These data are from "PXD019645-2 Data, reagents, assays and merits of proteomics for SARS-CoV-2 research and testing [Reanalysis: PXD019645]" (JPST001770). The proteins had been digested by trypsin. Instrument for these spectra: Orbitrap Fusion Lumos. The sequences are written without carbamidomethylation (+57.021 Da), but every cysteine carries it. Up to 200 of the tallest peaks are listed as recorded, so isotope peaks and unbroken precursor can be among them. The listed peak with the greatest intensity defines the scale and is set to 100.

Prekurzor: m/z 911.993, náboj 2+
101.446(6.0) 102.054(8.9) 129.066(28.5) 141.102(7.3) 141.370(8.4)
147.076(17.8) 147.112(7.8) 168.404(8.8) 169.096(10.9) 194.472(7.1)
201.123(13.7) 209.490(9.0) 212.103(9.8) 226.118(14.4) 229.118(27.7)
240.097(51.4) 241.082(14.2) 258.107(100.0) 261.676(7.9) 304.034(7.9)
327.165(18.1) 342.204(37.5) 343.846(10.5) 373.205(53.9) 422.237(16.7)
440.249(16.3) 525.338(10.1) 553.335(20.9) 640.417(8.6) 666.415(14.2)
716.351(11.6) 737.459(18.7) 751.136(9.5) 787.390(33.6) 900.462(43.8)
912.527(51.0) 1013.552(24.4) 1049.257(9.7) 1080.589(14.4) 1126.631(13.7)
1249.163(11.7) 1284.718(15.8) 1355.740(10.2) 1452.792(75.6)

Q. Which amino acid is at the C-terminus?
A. K = lysine.

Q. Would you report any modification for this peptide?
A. No reportable modification.

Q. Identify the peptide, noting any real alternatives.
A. EQIPAGTLLLAVEDPEK - 0.99

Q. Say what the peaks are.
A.
a1 102.05
internal-AG 129.07
internal-PA-CO 141.10
y1 147.11
internal-PA 169.10
internal-VE-CO 201.12
internal-PAG 226.12
internal-VE 229.12
b2-H2O 240.10
b2-NH3 241.08
b2 258.11
internal-PAGT 327.17
y3 373.21
internal-PAGTL 440.25
internal-PAGTLL 553.34
y6 716.35
y7 787.39
y8 900.46
y9 1013.55
y10 1126.63
y12 1284.72
y13 1355.74
y14 1452.79

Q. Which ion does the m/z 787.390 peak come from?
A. It is y7 at m/z 787.390: the last 7 residues (AVEDPEK), charge 1+.

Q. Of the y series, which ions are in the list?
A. y1, y3, y6, y7, y8, y9, y10, y12, y13 and y14.